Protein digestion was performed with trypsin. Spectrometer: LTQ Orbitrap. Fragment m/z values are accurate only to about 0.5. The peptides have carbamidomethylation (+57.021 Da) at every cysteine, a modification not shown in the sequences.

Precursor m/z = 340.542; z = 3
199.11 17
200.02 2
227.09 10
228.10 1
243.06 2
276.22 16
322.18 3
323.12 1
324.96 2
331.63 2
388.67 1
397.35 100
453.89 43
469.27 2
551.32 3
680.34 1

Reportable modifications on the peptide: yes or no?
None.

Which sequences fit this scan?
IILEFKEK
Conf.: 99%
Could also be: nothing close

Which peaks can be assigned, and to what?
y4 551.32, y5 680.34, y6++ 397.35, y7++ 453.89, b2 227.09, b4 469.27, b3-H2O 322.18, a2 199.11, y2 or y4++ 276.22

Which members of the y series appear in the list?
y4, y5, y6 and y7.